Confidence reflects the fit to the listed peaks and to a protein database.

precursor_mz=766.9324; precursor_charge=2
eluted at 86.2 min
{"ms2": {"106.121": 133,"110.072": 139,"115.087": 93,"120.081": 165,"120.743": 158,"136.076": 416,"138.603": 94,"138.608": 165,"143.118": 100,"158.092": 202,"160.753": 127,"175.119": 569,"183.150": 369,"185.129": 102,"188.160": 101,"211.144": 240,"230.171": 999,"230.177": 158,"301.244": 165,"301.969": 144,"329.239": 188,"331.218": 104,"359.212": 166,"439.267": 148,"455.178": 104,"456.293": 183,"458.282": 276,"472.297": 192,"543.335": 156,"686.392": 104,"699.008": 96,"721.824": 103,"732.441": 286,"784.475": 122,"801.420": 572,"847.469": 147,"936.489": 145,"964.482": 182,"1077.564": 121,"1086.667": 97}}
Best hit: (tmt)-VEIDDYLPLAR [near certain]
Modified residues: a TMT 6/10/11-plex tag on the N-terminus; Molecular formula: C67[13C]4H114N15[15N]O21; Calculated mass: 1531.8449 Da; Mass error: +3.5 ppm; Cleavages seen: 7 of 10; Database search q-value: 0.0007; Protein: LD09786p (Lhr, Q95RV3); Location: 313-323; Measured neutral mass: 1531.850 Da; Residues whose order the peaks leave open: I3-D4, P8-A10
Explained peaks: tag ion (230.17), b5 (801.42), y1 (175.12), imm Y (136.08), int(LP-CO) (183.15), y6 (732.44), b2 (458.28), int(LP) (211.14), y1-NH3 (158.09), b1 (329.24), y4 (456.29), b6 (964.48), a1 (301.24), y4-NH3 (439.27), y7 (847.47), a6 (936.49), b7 (1077.56), b4 (686.39), int(LA) (185.13)

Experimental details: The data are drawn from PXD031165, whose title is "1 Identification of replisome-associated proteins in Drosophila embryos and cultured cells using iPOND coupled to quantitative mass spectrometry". Organism of origin: Drosophila melanogaster. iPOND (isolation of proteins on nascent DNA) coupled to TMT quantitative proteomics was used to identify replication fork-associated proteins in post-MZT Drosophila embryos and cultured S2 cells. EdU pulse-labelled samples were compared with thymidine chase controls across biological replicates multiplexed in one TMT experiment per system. Sample details: material: whole embryos; time: 3-5 h after egg laying (post-MZT); extract: iPOND streptavidin pull-down of EdU-labelled nascent chromatin; multiplexed conditions: EdU pulse and thymidine chase replicates. The digestion used trypsin. Fragmentation = HCD.